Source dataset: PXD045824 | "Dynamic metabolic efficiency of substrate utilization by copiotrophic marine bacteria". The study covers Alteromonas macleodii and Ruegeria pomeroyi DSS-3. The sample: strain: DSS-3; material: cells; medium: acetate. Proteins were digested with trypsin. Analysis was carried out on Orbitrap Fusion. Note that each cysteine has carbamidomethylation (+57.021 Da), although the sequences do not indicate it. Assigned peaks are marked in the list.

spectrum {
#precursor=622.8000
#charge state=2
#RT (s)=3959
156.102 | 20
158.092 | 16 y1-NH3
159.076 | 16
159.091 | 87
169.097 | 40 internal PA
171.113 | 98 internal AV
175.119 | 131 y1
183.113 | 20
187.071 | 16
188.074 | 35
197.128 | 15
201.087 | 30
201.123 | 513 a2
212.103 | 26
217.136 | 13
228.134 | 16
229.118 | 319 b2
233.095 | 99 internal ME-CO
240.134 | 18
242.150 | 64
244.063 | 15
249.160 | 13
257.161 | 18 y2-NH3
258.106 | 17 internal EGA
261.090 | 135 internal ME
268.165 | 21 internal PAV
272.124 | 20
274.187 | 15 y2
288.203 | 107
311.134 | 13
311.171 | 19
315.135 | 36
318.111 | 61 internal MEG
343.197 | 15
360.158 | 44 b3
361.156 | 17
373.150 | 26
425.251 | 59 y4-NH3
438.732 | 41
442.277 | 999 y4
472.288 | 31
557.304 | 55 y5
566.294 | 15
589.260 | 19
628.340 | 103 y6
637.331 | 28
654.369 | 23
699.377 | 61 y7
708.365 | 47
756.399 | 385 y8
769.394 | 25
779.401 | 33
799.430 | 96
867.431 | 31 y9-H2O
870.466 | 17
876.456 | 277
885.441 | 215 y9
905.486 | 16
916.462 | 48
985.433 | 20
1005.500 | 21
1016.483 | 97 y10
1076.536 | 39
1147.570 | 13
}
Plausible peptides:
1. DIMEGAADPAVR 99%
Calculated mass: 1243.5867 Da | Explained intensity: 71% | Bonds covered: 9 of 11 | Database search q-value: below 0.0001 | Taxon: Ruegeria pomeroyi | Precursor neutral mass: 1243.585 Da
Probable second peptide in the scan: ADWAPTEPVTR/2 at m/z 621.81, with b2 187.071, b3 373.150, y4 472.288, y7 799.430, y8 870.466